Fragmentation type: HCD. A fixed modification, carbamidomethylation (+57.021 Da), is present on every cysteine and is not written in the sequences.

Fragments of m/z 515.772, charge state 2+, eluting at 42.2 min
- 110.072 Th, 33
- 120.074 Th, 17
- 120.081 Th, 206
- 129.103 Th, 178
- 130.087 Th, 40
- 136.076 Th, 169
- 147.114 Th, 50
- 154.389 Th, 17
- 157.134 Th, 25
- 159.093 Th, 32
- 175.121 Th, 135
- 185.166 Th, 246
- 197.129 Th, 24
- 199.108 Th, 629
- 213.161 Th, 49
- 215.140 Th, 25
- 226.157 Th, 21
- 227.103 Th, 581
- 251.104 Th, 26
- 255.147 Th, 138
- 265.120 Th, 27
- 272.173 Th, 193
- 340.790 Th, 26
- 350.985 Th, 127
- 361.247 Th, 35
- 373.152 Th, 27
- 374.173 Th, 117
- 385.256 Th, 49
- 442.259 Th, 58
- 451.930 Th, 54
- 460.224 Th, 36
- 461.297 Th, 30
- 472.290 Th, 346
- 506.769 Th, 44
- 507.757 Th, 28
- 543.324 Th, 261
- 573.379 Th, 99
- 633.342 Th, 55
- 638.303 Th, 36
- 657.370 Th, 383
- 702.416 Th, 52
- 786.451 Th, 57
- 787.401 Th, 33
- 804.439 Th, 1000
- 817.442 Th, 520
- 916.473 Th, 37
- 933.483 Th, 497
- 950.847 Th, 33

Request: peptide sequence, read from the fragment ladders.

The precursor at m/z 515.772, charge 2+, has a neutral mass of 1029.529 Da.

The y series is read from the C-terminus and starts from water plus a proton (19.018):
y1 175.121: +156.103 = R
y2 272.173: +97.052 = P
y3 385.256: +113.083 = L/I
y4 472.290: +87.034 = S
y5 543.324: +71.034 = A
y6 657.370: +114.046 = N
y7 804.439: +147.069 = F
y8 933.483: +129.044 = E
MH+ - last y ion: 97.05 = P

b series (read from the N-terminus; start 1.007, a proton):
b2 227.103: +226.096 = a mass that would fit E + P
b3 374.173: +147.070 = F

The matched sequence, PEFNASLPR, has a theoretical mass of 1029.524 Da. The steps do not tell L from I, so the letters chosen there are not shown by the ladders.

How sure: almost certain
Assigned peaks: 175.121 (y1) | 272.173 (y2) | 385.256 (y3) | 472.290 (y4) | 543.324 (y5) | 657.370 (y6) | 804.439 (y7) | 933.483 (y8) | 227.103 (b2) | 374.173 (b3) | 255.147 (y2-NH3) | 199.108 (a2) | 506.769 (p-H2O++) | 120.081 (imm. F)